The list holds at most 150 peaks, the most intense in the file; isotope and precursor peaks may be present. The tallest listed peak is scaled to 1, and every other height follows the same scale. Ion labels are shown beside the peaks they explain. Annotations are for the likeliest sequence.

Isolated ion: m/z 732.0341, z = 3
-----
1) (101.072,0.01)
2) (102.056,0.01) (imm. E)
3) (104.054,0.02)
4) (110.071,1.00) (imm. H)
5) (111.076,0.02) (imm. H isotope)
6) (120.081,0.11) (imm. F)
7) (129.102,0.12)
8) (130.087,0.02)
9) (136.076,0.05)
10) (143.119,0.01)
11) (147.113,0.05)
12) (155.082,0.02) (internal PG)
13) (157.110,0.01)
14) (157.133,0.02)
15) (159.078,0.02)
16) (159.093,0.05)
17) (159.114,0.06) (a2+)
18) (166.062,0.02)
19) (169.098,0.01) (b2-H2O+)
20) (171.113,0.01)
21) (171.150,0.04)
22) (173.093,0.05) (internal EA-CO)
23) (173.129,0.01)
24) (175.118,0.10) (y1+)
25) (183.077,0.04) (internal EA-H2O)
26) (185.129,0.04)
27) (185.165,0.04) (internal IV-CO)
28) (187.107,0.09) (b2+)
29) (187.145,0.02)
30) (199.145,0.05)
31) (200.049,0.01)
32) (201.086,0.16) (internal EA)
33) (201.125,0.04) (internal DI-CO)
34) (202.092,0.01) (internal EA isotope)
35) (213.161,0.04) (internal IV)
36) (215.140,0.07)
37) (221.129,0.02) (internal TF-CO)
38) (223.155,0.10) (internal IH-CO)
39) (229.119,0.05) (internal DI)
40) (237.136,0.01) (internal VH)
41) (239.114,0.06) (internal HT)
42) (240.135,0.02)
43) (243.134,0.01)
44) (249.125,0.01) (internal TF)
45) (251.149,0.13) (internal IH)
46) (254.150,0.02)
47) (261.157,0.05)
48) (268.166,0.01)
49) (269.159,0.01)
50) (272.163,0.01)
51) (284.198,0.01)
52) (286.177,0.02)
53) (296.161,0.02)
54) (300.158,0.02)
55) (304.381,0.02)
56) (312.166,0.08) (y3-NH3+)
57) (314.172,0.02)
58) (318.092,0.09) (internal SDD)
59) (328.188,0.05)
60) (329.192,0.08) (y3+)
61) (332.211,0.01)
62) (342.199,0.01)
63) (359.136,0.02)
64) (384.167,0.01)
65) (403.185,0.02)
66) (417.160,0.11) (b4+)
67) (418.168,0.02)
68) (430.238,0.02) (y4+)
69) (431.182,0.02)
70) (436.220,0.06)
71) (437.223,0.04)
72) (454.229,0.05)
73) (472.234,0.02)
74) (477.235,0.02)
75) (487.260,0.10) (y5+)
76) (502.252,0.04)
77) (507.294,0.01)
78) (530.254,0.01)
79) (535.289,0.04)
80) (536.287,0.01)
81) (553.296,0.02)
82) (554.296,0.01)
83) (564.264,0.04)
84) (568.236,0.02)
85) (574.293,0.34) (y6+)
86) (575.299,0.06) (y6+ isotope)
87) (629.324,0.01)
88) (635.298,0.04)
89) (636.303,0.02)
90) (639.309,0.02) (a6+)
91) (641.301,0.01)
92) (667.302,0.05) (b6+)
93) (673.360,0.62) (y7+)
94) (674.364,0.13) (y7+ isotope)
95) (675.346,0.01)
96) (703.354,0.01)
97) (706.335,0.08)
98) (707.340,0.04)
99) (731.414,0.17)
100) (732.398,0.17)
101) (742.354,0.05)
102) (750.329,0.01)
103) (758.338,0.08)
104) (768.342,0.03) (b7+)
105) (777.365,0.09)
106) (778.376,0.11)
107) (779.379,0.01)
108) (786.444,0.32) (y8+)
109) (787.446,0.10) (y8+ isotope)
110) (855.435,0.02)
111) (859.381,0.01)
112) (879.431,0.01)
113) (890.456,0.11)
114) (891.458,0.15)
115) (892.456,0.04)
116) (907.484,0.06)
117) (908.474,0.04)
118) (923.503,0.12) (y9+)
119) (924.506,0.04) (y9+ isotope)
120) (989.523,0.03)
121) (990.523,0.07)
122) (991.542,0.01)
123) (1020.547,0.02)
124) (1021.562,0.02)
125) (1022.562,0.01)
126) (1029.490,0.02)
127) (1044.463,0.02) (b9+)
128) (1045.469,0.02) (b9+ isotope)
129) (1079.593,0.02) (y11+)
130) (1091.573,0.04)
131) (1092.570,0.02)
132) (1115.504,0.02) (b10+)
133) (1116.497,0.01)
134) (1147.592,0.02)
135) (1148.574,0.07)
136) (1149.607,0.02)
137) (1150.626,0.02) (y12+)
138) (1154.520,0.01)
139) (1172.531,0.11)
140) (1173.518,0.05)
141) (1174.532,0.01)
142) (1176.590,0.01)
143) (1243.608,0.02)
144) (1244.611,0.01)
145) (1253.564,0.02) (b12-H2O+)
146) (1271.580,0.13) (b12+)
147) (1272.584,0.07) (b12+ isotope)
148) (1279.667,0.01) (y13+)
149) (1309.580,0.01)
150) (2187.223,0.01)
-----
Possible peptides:
* VSDDIHTFEAGVHIVSGTPGR (secure)
Elemental formula: C95H148N28O32; Calculated mass: 2193.0814 Da; Precursor error: -0.4 ppm

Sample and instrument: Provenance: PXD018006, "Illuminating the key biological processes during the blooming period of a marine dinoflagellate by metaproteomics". Sample from Prorocentrum donghaiense. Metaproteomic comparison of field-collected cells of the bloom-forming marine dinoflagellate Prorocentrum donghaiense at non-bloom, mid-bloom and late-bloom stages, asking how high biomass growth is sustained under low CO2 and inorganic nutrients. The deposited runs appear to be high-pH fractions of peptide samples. Sample details: material: cells (field phytoplankton); setting: coastal sea, dinoflagellate bloom area; extract: tryptic peptides, high-pH reversed-phase fraction. Digestion: trypsin. Tandem mass spectra were obtained on Q Exactive HF by means of HCD fragmentation.